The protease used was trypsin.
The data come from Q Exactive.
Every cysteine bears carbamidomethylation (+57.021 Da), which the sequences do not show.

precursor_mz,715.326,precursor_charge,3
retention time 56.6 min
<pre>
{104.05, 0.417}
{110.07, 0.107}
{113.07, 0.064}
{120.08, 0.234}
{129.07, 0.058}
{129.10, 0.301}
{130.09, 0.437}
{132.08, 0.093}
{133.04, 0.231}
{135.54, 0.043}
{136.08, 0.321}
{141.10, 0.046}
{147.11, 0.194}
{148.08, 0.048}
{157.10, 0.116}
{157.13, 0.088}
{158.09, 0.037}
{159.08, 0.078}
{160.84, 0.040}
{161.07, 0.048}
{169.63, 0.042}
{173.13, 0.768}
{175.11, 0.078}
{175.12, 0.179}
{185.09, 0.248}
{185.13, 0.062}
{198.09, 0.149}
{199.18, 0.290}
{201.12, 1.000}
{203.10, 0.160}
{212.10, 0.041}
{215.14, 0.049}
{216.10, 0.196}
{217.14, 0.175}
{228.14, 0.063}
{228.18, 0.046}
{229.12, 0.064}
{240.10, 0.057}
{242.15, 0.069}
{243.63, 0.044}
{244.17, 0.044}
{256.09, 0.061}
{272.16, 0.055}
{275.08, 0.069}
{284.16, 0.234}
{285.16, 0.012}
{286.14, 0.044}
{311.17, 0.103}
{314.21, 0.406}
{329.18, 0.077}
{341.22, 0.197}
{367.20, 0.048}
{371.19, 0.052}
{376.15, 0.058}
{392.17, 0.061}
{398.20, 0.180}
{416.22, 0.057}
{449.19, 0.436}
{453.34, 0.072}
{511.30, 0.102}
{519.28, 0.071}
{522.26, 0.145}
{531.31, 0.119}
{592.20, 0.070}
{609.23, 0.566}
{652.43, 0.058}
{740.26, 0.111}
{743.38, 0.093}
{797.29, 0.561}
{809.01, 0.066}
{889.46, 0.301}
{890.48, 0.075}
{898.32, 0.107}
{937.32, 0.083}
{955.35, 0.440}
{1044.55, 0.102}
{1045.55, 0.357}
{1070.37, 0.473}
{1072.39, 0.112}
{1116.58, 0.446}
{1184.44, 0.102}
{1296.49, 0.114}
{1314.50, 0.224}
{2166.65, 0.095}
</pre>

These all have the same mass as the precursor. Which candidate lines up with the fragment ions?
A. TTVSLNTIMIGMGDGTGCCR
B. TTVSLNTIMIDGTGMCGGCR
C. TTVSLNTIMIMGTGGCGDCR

B - TTVSLNTIMIDGTGMCGGCR.

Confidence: 0.99
Identified fragments: 175.12 y1+ | 392.17 y3+ | 449.19 y4+ | 609.23 y5+ | 740.26 y6+ | 797.29 y7+ | 898.32 y8+ | 955.35 y9+ | 1070.37 y10+ | 1314.50 y12+ | 203.10 b2+ | 158.09 y1-NH3+ | 592.20 y5-NH3+ | 1296.49 y12-H2O+ | 185.09 b2-H2O+ | 284.16 b3-H2O+ | 371.19 b4-H2O+ | 175.11 a2+ | 198.09 int. GTG-H2O | 216.10 int. GTG | 275.08 int. CGG | 311.17 int. LNT-H2O | 329.18 int. LNT | 416.22 int. SLNT | 104.05 immonium M | 133.04 immonium C(cam)